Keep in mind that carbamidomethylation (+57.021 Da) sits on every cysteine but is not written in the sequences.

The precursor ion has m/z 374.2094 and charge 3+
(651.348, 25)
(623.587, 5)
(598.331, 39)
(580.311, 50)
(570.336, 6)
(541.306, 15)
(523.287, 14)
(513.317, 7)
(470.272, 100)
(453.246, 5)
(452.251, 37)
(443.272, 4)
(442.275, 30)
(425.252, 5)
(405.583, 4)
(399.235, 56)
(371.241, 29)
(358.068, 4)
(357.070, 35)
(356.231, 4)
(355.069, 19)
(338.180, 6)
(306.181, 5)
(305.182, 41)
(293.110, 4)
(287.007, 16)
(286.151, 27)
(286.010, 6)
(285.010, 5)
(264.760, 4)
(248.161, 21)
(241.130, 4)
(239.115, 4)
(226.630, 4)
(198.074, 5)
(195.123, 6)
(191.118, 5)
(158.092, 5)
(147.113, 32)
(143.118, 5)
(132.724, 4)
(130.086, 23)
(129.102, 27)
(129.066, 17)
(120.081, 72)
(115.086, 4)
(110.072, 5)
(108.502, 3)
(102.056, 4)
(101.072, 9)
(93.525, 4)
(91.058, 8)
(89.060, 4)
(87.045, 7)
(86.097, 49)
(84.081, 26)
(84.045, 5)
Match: RELAAGAFGTK
Chance of being right: 0.99
PTMs: none
Formula: C49H81N15O15
Precursor mass error: +2.4 ppm
Protein: Helicase-like transcription factor (HLTF, Q14527)
Protein positions: 978-988
Taxon: Homo sapiens
Stretches of unproven order: R1-E2
What each peak is: b4 = 470.27 | immonium F = 120.08 | b3 = 399.24 | y6 = 580.31 | immonium L/I = 86.10 | y3 = 305.18 | b6 = 598.33 | y4 = 452.25 | y1 = 147.11 | a4 = 442.28 | a3 = 371.24 | b2 = 286.15 | y1-H2O = 129.10 | immonium K-NH3 = 84.08 | y7 = 651.35 | y1-NH3 = 130.09 | y2 = 248.16 | int(AG) = 129.07 | b5 = 541.31 | y5 = 523.29 | int(AG-CO) = 101.07 | a5 = 513.32 | a6 = 570.34 | immonium E-H2O = 84.05 | b4-NH3 = 453.25 | b3-H2O 2+ = 191.12 | immonium E = 102.06 | y4 2+ = 226.63

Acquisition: organism=Homo sapiens. Proteolysis: trypsin. The experiment used HCD for fragmentation.